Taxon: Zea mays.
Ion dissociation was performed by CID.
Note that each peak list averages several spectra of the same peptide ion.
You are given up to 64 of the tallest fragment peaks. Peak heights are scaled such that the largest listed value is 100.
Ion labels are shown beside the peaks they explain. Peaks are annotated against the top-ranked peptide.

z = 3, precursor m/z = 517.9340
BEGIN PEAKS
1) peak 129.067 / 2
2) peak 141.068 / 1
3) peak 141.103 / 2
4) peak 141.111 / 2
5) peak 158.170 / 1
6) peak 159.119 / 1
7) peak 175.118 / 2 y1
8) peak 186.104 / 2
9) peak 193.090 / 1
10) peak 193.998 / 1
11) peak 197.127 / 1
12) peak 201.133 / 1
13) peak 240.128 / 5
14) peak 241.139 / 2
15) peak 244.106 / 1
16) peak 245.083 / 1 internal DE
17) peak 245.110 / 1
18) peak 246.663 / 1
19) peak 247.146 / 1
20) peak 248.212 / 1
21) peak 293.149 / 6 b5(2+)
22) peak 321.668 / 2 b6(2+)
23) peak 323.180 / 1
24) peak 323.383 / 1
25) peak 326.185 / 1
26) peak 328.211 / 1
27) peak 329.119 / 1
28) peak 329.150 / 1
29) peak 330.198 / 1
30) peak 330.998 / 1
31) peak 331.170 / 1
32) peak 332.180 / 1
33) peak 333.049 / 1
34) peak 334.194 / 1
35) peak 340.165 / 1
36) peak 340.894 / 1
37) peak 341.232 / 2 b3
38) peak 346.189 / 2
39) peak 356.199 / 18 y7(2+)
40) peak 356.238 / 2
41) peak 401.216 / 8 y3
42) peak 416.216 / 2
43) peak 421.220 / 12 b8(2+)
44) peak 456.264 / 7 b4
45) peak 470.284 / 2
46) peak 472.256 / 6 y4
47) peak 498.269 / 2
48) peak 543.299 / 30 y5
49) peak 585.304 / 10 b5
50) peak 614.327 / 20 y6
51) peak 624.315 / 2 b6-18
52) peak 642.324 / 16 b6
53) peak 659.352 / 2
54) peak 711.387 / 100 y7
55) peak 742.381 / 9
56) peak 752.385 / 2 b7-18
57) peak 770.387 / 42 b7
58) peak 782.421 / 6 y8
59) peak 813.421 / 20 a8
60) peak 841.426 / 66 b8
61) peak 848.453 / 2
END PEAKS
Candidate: RLADEGQAPAAAPER, 99%
PTMs: none
Chemical formula: C64H106N22O23
Monoisotopic mass: 1550.7801 Da